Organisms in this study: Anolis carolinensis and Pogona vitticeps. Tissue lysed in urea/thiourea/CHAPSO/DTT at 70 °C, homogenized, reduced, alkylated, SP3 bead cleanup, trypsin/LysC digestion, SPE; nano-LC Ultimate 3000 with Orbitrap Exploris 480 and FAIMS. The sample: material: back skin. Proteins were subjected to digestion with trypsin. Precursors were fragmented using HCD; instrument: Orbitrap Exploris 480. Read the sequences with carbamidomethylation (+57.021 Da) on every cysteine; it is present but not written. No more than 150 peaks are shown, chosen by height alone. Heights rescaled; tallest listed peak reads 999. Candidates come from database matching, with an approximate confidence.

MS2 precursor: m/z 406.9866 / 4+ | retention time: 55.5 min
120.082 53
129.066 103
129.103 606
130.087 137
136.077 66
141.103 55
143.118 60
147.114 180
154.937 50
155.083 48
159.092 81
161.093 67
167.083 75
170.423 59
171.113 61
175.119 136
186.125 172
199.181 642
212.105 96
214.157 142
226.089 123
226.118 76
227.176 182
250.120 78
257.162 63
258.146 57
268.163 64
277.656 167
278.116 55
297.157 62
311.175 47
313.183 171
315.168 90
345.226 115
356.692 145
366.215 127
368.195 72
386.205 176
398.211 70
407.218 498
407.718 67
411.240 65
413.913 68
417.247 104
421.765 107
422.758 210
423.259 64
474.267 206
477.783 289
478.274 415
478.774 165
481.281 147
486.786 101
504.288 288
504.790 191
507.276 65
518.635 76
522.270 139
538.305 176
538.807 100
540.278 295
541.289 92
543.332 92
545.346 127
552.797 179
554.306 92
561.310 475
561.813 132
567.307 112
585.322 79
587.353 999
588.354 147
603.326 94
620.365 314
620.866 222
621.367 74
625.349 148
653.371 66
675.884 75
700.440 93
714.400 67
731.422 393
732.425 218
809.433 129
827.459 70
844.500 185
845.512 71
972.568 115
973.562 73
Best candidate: AGKEPGLQIWRIEK
How sure: 99%
Could also be: nothing close
Modifications: none
Elemental formula: C74H121N21O20
Precursor mass error: +4.7 ppm
Share of listed intensity explained: 41%
Bond coverage: 10 of 13
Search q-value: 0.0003
Measured neutral mass: 1623.917 Da
Labelled peaks: 129.066 (b2), 129.103 (y1-H2O), 130.087 (y1-NH3), 147.114 (y1), 159.092 (imm(W)), 257.162 (b3), 258.146 (y2-H2O), 297.157 (internal GKE-H2O), 315.168 (internal GKE), 366.215 (y5++), 368.195 (b4-H2O), 386.205 (b4), 413.913 (y10+++), 422.758 (y6++), 423.259 (y6++ M+1), 477.783 (y7-H2O++), 478.274 (y7-NH3++), 478.774 (y7-NH3++ M+1), 486.786 (y7++), 518.635 (y13+++), 522.270 (b6-H2O), 540.278 (b6), 543.332 (y8++), 545.346 (y4), 620.365 (y10++), 620.866 (y10++ M+1), 621.367 (y10++ M+2), 653.371 (b7), 675.884 (y11-H2O++), 714.400 (y5-NH3), 731.422 (y5), 732.425 (y5 M+1), 844.500 (y6), 972.568 (y7)